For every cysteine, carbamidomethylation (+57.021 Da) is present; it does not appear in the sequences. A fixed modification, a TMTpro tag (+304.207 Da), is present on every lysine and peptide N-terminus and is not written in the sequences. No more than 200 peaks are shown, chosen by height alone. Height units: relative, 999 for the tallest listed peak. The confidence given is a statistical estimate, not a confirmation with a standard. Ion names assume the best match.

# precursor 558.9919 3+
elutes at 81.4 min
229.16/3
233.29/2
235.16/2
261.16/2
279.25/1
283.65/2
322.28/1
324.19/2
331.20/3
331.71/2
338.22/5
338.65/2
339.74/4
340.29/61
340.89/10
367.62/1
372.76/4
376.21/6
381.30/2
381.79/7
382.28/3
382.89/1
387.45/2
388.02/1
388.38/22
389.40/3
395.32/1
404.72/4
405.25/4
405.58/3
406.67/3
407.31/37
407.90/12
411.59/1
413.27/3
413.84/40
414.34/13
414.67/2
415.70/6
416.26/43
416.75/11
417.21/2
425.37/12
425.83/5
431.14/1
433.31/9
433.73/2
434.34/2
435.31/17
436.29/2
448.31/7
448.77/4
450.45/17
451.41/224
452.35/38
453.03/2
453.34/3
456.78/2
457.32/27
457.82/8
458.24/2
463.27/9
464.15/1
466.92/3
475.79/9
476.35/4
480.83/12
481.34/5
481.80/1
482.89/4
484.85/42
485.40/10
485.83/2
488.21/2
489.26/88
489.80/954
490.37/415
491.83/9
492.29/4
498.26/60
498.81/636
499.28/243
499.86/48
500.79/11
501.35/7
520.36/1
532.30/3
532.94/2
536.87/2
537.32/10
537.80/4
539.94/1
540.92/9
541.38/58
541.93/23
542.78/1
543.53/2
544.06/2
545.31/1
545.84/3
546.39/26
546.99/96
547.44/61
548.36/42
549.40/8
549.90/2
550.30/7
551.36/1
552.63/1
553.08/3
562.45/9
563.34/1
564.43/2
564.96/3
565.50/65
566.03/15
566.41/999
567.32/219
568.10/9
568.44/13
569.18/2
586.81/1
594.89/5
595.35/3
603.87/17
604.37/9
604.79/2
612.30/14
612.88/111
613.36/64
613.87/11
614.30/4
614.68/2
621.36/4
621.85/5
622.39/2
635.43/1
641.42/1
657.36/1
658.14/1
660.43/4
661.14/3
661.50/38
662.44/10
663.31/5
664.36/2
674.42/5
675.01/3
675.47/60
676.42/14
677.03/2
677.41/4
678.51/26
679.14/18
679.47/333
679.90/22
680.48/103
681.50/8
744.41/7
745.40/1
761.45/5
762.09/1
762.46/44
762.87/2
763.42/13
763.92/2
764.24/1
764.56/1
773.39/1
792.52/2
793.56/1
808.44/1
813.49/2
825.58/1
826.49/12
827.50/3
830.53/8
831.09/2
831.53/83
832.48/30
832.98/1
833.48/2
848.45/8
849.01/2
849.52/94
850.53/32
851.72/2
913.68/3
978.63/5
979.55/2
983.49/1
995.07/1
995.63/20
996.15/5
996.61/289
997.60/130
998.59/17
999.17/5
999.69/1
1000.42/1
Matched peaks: y1+ +K = 451.41, y2+ +D = 566.41, y3+ +I = 679.47, y3++ = 340.29, y4++ +F = 413.84, y5++ +S = 457.32, b3+ +QEL = 675.47, b4+ +S = 762.46, b5+ +S = 849.52, b6+ +F = 996.61, b6++ = 498.81, y3-H2O+ = 661.50, b5-H2O+ = 831.53, b5-H2O++ = 416.26, b6-H2O++ = 489.80, b7-H2O++ = 546.39, b8++ or y8-H2O++ = 612.88, y1+ isotope = 452.35, y2+ isotope = 567.32, y3-H2O+ isotope = 662.44, b3+ isotope = 676.42, b5+ isotope = 850.53, b6+ isotope = 997.60
Best match: QELSSFIDK [99%]
Mods: only the fixed ones; Elemental formula: C63[13C]14H125N13[15N]4O23; Share of listed intensity explained: 67%; Cleavages seen: 6 of 8; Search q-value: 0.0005; Observed mass: 1673.954 Da

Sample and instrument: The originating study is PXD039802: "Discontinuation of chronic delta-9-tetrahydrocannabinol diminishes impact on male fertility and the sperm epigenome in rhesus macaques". The sample analysed here came from Macaca mulatta. The sample: run type: fraction series; material: seminal fluid; mixed conditions: pre-THC, moderate THC, heavy THC and post-discontinuation samples plus pooled reference. For digestion, trypsin was used. Instrument for these spectra: Orbitrap Fusion. Expect fragment mass errors of up to 0.5 m/z.